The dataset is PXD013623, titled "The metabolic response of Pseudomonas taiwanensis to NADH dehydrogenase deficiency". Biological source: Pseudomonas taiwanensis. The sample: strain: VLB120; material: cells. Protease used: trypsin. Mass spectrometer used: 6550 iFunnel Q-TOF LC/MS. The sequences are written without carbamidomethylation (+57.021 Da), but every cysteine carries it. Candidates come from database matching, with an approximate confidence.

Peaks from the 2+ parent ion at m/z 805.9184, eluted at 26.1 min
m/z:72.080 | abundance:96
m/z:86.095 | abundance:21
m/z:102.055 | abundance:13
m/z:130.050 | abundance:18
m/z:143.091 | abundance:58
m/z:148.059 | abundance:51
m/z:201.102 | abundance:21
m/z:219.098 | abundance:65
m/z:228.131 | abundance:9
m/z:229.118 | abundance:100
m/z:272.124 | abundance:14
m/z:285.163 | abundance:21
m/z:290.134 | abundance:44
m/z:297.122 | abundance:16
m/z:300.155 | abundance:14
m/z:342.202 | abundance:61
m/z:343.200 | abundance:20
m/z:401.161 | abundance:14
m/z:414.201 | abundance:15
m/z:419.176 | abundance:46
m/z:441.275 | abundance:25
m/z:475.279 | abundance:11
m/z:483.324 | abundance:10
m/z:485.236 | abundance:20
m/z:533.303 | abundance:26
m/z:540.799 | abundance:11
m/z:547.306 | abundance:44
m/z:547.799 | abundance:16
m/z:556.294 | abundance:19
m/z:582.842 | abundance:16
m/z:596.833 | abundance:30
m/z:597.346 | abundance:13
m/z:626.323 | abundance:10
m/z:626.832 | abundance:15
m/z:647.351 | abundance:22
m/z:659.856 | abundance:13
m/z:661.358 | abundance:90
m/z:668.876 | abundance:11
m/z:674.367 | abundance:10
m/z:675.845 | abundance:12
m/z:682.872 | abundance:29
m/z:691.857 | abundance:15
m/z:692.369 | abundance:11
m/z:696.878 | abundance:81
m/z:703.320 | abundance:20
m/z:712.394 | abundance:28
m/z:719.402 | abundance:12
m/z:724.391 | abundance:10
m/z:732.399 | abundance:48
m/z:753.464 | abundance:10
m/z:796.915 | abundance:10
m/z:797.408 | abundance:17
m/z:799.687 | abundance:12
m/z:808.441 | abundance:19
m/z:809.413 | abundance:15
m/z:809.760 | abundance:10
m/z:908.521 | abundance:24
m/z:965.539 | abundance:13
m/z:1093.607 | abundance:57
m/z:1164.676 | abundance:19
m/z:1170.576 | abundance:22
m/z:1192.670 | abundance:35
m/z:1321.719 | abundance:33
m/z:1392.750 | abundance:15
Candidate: VELVDRPVGGAVEAAE, 0.99
Modifications: none; Error: -5.5 ppm; From protein: 50S ribosomal protein L17 (rplQ, A0ABR6VDB0); Location: 113-128; Neutral mass: 1609.822 Da; Cleavage: one end was not made by the enzyme; Residues whose order the peaks leave open: V1-E2, P7-V8, G10-A11
Annotated peaks: {"72.080": "imm(V)", "86.095": "imm(L/I)", "102.055": "imm(E)", "130.050": "y1-H2O", "148.059": "y1", "219.098": "y2", "229.118": "b2", "272.124": "y3-H2O", "290.134": "y3", "300.155": "int. AVE", "342.202": "b3", "401.161": "y4-H2O", "419.176": "y4", "441.275": "b4", "547.306": "b11++", "556.294": "b5", "596.833": "b12++", "626.323": "y13-H2O++", "661.358": "b13++", "682.872": "y14-H2O++", "691.857": "y14++", "696.878": "b14++", "703.320": "y8", "712.394": "b6", "732.399": "b15++", "796.915": "prec-H2O++", "797.408": "prec-NH3++", "908.521": "b8", "965.539": "b9", "1093.607": "b11", "1164.676": "a12", "1170.576": "y12", "1192.670": "b12", "1321.719": "b13", "1392.750": "b14"}